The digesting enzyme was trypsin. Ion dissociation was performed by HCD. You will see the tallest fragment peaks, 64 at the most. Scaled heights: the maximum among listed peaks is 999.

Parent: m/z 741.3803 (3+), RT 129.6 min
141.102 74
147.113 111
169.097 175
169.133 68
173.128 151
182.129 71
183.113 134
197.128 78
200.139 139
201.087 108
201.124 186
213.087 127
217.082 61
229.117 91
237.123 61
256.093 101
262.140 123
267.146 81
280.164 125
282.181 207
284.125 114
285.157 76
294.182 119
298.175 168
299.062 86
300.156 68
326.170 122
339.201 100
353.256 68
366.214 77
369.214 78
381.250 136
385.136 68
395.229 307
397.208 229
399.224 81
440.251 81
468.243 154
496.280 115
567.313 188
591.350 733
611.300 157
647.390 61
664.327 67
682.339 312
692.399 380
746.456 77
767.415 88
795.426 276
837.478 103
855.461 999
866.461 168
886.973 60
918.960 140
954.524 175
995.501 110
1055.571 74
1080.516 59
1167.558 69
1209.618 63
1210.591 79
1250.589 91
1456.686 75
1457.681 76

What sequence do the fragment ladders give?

Converting the precursor at m/z 741.3803 (3+) to neutral mass gives 2221.119 Da.

The y series is read from the C-terminus and starts from water plus a proton (19.018):
y1 147.113: +128.095 = K
y2 294.182: +147.069 = F
y3 395.229: +101.047 = T
y5 591.350: +196.121 = perhaps P + V (order unknown)
y6 692.399: +101.049 = T
y7 855.461: +163.062 = Y
y8 954.524: +99.063 = V
y9 1055.571: +101.047 = T
Remaining mass between the last y ion and MH+: 1166.56 = an unassigned stretch

Series: b; read from: N-terminus; start: a proton (1.007):
b2 169.097: +168.090 = perhaps A + P (order unknown)
b3 284.125: +115.028 = D
b4 397.208: +113.083 = L/I
b5 468.243: +71.035 = A
b6 567.313: +99.070 = V
b7 682.339: +115.026 = D
b8 795.426: +113.087 = L/I
b9 866.461: +71.035 = A
b10 995.501: +129.040 = E
b12 1167.558: +172.057 = perhaps D + G (order unknown)

These singly charged ions give only part of the sequence: [168.090 Da]DLAVDLAE[172.057 Da]TVYT[196.121 Da]TFK. L is written for L/I.

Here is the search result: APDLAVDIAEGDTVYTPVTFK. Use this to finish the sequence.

- AP: calculated 168.090, observed 168.090
- GD: calculated 172.048, observed 172.057
- PV: calculated 196.121, observed 196.121
The peptide's calculated mass is 2221.115 Da.

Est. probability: 99%
Fragment assignments: {"y7": 855.461, "y5": 591.350, "y6": 692.399, "b7": 682.339, "y3": 395.229, "b8": 795.426, "b4": 397.208, "b6": 567.313, "TV internal": 201.124, "b2": 169.097, "y8": 954.524, "b9": 866.461, "TPV internal": 298.175, "PDLAVD internal": 611.300, "b5": 468.243, "TV-28 internal": 173.128, "TV-18 internal": 183.113, "PD internal": 213.087, "TPV-18 internal": 280.164, "PDL internal": 326.170, "y2": 294.182, "PDLAV internal": 496.280, "b3": 284.125, "y1": 147.113, "b10": 995.501, "AE internal": 201.087, "DL internal": 229.117, "b13-18": 1250.589, "a5": 440.251, "DLAV internal": 399.224, "y11-17": 1210.591, "a4": 369.214, "PV internal": 197.128, "y9": 1055.571, "a2": 141.102, "b12": 1167.558, "DLA internal": 300.156, "PV-28 internal": 169.133, "b7-18": 664.327, "y11-18": 1209.618, "DT internal": 217.082}